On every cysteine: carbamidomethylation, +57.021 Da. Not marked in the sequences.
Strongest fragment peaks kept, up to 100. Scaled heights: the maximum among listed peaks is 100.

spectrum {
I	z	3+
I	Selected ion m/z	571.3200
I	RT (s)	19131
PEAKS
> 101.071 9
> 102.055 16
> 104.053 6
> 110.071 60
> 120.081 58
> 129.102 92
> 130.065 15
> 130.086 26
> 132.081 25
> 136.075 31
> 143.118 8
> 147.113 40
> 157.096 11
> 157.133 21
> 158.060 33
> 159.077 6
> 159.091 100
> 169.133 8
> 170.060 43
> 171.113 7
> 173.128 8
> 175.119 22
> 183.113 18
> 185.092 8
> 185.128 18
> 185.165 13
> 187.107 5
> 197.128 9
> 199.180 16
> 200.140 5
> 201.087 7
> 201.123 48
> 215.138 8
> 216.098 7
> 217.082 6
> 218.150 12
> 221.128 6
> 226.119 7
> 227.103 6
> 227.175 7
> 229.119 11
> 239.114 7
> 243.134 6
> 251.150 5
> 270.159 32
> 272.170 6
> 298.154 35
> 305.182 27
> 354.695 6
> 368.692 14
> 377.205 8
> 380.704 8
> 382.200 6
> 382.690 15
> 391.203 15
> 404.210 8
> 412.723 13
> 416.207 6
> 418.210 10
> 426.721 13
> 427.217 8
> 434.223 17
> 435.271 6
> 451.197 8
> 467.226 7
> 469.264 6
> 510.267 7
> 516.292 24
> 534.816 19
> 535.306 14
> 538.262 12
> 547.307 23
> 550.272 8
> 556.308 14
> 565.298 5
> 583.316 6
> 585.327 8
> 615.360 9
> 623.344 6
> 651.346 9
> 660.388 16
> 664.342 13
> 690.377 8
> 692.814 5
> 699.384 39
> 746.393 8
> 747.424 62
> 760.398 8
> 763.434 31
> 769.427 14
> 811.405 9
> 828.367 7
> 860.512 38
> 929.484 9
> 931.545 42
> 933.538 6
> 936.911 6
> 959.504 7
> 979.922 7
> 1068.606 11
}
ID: WKDLTHAISILESAK
How sure: 99%
Modifications: none
Bonds covered: 13 of 14
Precursor neutral mass: 1710.938 Da
Order not shown by the fragments: D3-L4
Assigned peaks:
102.055,imm. E
110.071,imm. H
129.102,y1-H2O
130.086,y1-NH3
147.113,y1
157.133,internal AI-CO
159.077,internal SA
159.091,imm. W
185.128,internal AI
197.128,internal LT-H2O
199.180,internal IL-CO
200.140,y2-H2O
201.123,y2-NH3
215.138,internal LT
217.082,internal ES
218.150,y2
227.175,internal IL
229.119,internal DL
239.114,internal TH
243.134,internal LE
298.154,b2-NH3
305.182,y3
382.200,b6-H2O(2+)
382.690,b6-NH3(2+)
391.203,b6(2+)
418.210,b7-NH3(2+)
426.721,b7(2+)
434.223,y4
467.226,internal DLTH
547.307,y5
583.316,b10(2+)
585.327,y11(2+)
660.388,y6
690.377,y13-H2O(2+)
699.384,y13(2+)
747.424,y7
763.434,y14(2+)
860.512,y8
931.545,y9
1068.606,y10

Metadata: This sample is of Homo sapiens origin. Sample conditions: material: ejaculated spermatozoa. Digestion of the proteins employed trypsin. The spectra were recorded with HCD fragmentation.